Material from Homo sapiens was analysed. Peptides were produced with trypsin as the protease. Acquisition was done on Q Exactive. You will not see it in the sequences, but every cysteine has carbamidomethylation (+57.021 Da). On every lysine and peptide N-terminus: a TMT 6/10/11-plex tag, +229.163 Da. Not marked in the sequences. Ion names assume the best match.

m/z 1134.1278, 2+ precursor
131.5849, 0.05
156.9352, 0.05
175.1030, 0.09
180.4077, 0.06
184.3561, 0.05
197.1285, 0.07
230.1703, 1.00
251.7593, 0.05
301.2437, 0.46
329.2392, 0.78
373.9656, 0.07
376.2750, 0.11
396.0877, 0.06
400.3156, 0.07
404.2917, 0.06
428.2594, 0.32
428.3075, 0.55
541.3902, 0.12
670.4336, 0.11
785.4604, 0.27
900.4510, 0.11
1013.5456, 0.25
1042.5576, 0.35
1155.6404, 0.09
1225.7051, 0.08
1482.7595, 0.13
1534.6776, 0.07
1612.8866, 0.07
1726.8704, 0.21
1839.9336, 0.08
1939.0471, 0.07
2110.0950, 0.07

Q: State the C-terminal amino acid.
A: It is arginine (R).

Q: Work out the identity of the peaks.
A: y4 = 428.2594; y9 = 900.4510; y10 +L = 1013.5456; y12 +LV = 1225.7051; y16 = 1726.8704; y17 +I = 1839.9336; y18 +V = 1939.0471; b1 +V = 329.2392; b2 +V = 428.3075; b3 +I = 541.3902; b4 +E = 670.4336; b5 +D = 785.4604; b7 +EQ = 1042.5576; b8 +L = 1155.6404; a1 = 301.2437; a2 = 400.3156; int. PV = 197.1285; whole tag = 230.1703

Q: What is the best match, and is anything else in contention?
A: VVIEDEQLVLGASQEPVGR
Assignment confidence: 99%
Runners-up: n/a

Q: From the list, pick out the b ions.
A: b1, b2, b3, b4, b5, b7 and b8.

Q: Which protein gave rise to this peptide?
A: Twinfilin-2 (TWF2, Q6IBS0), residues 30 to 48.

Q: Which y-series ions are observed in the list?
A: y4, y9, y10, y12, y16, y17 and y18.